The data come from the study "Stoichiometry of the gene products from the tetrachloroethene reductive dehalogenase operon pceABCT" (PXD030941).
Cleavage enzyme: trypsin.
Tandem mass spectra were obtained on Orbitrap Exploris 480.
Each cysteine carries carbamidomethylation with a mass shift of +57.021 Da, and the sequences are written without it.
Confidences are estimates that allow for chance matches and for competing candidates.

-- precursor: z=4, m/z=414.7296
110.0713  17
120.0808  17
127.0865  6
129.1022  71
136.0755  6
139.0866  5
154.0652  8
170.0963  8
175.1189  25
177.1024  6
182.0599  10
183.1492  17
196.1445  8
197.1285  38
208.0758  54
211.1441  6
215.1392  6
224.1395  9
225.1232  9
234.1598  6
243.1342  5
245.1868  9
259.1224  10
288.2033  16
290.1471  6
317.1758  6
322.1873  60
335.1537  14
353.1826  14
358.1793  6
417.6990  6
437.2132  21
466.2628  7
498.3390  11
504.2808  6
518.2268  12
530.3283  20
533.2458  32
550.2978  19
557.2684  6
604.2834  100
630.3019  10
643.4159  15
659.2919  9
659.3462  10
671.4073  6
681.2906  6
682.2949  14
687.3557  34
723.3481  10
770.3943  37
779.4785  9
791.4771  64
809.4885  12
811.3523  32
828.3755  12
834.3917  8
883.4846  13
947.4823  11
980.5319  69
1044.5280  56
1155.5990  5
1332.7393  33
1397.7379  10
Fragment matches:
110.0713  imm H
120.0808  imm F
175.1189  y(1)
224.1395  b(2)-H2O
225.1232  b(2)-NH3
322.1873  y(2)
353.1826  b(3)-H2O
358.1793  int PIM[Oxidation]
417.6990  y(6)++
437.2132  y(3)
466.2628  b(4)-H2O
550.2978  y(4)
659.3462  b(11)-NH3++
687.3557  y(5)
723.3481  int PIM[Oxidation]HLD
770.3943  y(6)-CH4SO
834.3917  y(6)
947.4823  y(7)
980.5319  y(8)-CH4SO
1044.5280  y(8)
1155.5990  y(9)-NH3
Putative peptide: QLELKPIM[Oxidation]HLDFR
Chance of being right: 99%
Lower-ranked matches: none close
Modifications: oxidation on M8; Formula: C75H122N20O20S; Monoisotopic mass: 1654.8865 Da; Precursor mass error: +1.7 ppm; Backbone bonds with an ion: 8 of 12; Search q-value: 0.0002; Neutral mass: 1654.889 Da